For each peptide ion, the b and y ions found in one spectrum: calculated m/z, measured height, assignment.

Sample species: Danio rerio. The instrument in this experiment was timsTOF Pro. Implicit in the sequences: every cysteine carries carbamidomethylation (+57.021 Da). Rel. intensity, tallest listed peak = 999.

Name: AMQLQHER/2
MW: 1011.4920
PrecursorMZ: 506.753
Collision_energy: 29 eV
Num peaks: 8
304.162 535 y2
331.143 323 b3
441.220 262 y3
444.228 242 b4
569.279 999 y4
682.363 474 y5
810.422 515 y6
941.462 91 y7

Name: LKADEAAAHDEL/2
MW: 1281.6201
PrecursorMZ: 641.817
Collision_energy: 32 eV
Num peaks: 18
242.186 277 b2
261.145 270 y2
313.223 405 b3
376.171 304 y3
428.250 547 b4
513.230 742 y4
557.293 999 b5
584.267 925 y5
628.330 324 b6
655.305 459 y6
699.367 270 b7
726.342 263 y7
770.404 297 b8
855.384 310 y8
907.463 263 b9
970.411 756 y9
1022.490 385 b10
1041.448 412 y10

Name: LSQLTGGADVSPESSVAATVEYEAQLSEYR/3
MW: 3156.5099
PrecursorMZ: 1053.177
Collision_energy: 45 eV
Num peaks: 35
329.182 571 b3
338.182 878 y2
398.203 220 y6++
433.722 571 y7++
442.266 241 b4
467.225 999 y3
498.243 143 y8++
543.314 516 b5
554.257 373 y4
579.775 604 y9++
600.335 736 b6
644.296 395 y10++
657.357 110 b7
667.341 110 y5
693.830 450 y11++
728.394 692 b8
744.354 494 y12++
779.873 461 y13++
795.400 428 y6
815.391 461 y14++
843.421 494 b9
866.437 252 y7
942.489 582 b10
995.479 99 y8
1029.521 351 b11
1065.005 560 y19++
1108.521 252 y20++
1158.543 263 y9
1255.616 263 b13
1279.598 99 y24++
1287.585 329 y10
1342.649 209 b14
1386.654 220 y11
1487.701 99 y12
1558.738 428 y13

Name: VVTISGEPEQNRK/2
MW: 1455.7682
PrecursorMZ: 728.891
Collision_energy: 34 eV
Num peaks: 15
199.144 936 b2
300.192 536 b3
413.276 126 b4
417.257 263 y3
500.308 505 b5
545.315 421 y4
557.329 431 b6
674.358 95 y5
686.372 368 b7
771.411 579 y6
900.453 95 y7
957.475 999 y8
1044.507 747 y9
1157.591 126 y10
1258.639 95 y11

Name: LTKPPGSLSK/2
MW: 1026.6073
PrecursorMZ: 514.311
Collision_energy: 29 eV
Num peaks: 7
347.229 380 y3
440.287 761 b4
491.282 666 y5
588.335 491 y6
681.393 159 b7
685.388 999 y7
813.483 555 y8

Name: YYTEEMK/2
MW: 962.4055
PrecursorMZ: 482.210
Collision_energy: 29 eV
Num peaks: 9
278.153 30 y2
327.134 72 b2
407.196 253 y3
428.182 46 b3
536.238 181 y4
557.224 145 b4
637.286 999 y5
686.267 72 b5
800.349 276 y6

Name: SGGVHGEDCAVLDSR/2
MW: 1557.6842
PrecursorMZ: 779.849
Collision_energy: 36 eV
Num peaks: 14
262.151 463 y2
377.178 816 y3
438.210 999 b5
490.262 134 y4
495.231 268 b6
589.330 475 y5
624.274 329 b7
739.301 280 b8
820.398 292 y7
935.425 268 y8
970.368 390 b10
1064.468 646 y9
1069.437 134 b11
1121.489 329 y10

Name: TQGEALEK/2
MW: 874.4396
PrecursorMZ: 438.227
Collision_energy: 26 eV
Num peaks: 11
230.114 186 b2
276.155 469 y2
287.135 999 b3
389.239 804 y3
460.277 521 y4
487.215 159 b5
589.319 159 y5
600.299 433 b6
646.341 177 y6
729.341 97 b7
774.399 265 y7

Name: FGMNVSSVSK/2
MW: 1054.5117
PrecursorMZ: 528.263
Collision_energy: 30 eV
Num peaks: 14
205.097 361 b2
234.145 169 y2
333.213 446 y3
336.138 315 b3
420.245 461 y4
450.181 92 b4
507.277 976 y5
549.249 277 b5
606.346 361 y6
636.281 69 b6
720.389 999 y7
851.429 146 y8
908.451 753 y9
909.413 77 b9

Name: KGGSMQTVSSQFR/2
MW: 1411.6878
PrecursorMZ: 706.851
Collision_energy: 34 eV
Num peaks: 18
322.187 348 y2
330.177 521 b4
450.246 469 y3
461.218 634 b5
537.278 521 y4
589.276 96 b6
624.310 782 y5
690.324 200 b7
723.378 799 y6
789.392 269 b8
824.426 999 y7
952.485 400 y8
963.456 87 b10
1083.525 217 y9
1091.515 87 b11
1170.557 356 y10
1227.579 408 y11
1284.600 191 y12